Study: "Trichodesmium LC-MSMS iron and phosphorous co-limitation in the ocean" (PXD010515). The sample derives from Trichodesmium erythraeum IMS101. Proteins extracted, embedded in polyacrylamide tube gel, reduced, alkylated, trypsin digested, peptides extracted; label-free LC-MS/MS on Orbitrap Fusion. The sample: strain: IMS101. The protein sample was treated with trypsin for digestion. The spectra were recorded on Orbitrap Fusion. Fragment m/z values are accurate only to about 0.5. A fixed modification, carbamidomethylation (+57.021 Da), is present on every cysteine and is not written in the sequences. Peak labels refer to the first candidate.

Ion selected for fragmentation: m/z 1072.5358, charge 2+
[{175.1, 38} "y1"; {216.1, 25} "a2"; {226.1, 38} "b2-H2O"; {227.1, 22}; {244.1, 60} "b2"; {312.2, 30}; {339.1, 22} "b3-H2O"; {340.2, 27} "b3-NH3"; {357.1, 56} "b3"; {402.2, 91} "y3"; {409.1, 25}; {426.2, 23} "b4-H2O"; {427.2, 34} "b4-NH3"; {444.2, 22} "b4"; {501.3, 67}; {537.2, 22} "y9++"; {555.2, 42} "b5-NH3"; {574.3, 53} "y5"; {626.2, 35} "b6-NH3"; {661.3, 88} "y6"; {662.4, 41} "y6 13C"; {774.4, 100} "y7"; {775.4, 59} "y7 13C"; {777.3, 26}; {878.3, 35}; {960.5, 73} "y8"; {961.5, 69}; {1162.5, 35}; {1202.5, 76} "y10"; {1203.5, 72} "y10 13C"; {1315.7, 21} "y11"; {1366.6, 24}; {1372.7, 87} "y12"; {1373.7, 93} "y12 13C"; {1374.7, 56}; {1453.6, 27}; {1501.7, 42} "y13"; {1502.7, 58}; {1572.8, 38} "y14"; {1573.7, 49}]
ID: QDISQAEGLELWLSGDQVR (near certain)
Modified residues: none; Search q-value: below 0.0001; Residues whose order the peaks leave open: Q1-D2, G15-D16, Q17-V18